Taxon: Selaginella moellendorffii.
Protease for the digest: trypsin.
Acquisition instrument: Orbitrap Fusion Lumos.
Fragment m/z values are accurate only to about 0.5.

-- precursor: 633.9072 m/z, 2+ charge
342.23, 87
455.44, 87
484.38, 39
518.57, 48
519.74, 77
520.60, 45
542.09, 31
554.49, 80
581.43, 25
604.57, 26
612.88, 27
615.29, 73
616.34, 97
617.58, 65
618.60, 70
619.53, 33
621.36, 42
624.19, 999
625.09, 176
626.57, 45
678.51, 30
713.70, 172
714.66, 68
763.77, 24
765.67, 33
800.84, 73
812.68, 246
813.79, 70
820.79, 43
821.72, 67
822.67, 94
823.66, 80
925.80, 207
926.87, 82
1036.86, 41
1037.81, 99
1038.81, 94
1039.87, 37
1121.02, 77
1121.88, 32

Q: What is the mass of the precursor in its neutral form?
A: The m/z less the proton mass (1.00728), all multiplied by 2, is 1265.800 Da.

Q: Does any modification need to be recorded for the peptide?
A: Modifications to report: none.

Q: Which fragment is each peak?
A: y8 at 812.68 | y9 at 925.80 | y7 at 713.70 | y10 at 1038.81 | b3 at 342.23 | b4 at 455.44 | y9 iso1 at 926.87 | b5 at 554.49 | y8 iso1 at 813.79 | y7 iso1 at 714.66 | y6 at 626.57 | y10 iso1 at 1039.87

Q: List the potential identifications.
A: DLIIVSPVLGIK
Estimated confidence: very high
Next best: none

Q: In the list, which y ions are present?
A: y6, y7, y8, y9 and y10.